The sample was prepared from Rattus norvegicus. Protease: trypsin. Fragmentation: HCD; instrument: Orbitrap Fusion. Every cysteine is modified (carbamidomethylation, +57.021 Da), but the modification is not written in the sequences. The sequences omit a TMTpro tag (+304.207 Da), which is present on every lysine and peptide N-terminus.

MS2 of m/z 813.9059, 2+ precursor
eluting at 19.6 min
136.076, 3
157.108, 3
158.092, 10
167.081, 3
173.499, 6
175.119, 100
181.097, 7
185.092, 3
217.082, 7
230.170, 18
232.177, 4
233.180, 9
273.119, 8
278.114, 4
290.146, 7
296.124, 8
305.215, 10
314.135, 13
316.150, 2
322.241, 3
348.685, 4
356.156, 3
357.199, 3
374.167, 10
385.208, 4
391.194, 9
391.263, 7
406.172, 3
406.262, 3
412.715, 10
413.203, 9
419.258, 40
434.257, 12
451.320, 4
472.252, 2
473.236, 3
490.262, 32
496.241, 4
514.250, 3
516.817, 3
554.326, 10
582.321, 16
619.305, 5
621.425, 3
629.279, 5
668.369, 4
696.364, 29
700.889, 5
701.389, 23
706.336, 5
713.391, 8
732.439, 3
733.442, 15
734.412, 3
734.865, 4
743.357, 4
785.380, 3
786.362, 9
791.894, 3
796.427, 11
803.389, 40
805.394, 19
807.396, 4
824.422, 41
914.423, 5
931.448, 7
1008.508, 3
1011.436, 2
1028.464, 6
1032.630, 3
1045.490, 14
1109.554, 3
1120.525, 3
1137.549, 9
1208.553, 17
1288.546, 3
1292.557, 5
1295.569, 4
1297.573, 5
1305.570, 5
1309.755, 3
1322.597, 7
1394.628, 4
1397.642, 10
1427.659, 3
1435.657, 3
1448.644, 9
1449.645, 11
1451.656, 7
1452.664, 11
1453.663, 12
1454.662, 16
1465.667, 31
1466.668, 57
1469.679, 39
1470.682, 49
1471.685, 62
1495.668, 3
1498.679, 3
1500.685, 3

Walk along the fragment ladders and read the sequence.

The neutral mass of the precursor (m/z 813.9059, 2+) is 1625.797 Da.

The y series goes from the C-terminus, and its starting value is water plus a proton (19.018):
y1 175.119: +156.101 = R
y2 290.146: +115.027 = D
y3 391.194: +101.048 = T
y4 490.262: +99.068 = V
y5 619.305: +129.043 = E
y6 706.336: +87.031 = S
y7 803.389: +97.053 = P
y8 931.448: +128.059 = Q
y9 1045.490: +114.042 = N
y10 1208.553: +163.063 = Y
MH+ exceeds the last y ion by 418.25, corresponding to N with the terminal +304.21

The b series is read from the N-terminus and starts from a proton (1.007):
b1 419.258: +418.251 = N with the terminal +304.21
b2 582.321: +163.063 = Y
b3 696.364: +114.043 = N
b4 824.422: +128.058 = Q
b6 1008.508: +184.086 = tentatively P + S, order unknown
b7 1137.549: +129.041 = E

The match is the peptide NYNQPSEVTDR. Its calculated mass is 1625.797 Da.

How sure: 99%
Marked peaks: y1 175.119; b4 824.422; y7 803.389; b1 419.258; y4 490.262; b3 696.364; prec-17^2+ 805.394; y10 1208.553; b2 582.321; y9 1045.490; internal-PSE 314.135; a4 796.427; whole tag 305.215; a2 554.326; y3-17 374.167; y1-17 158.092; y3 391.194; y7-17 786.362; b7 1137.549; internal-PSEV 413.203; internal-PSE-18 296.124; y2-17 273.119; a1 391.263; y8 931.448; y2 290.146; internal-SE 217.082; y9-17 1028.464; y6 706.336; internal-PSEVTD 629.279; y8-17 914.423; y5 619.305; a3 668.369; b4-17 807.396; internal-YN 278.114; y4-17 473.236; internal-PS 185.092; y7-18 785.380; internal-PSEVT 514.250; imm. Y 136.076; b6 1008.508; a7 1109.554; y1-18 157.108; internal-YNQ 406.172; internal-PS-18 167.081; b7-17 1120.525; b10-17 1435.657; internal-SEV 316.150; y4-18 472.252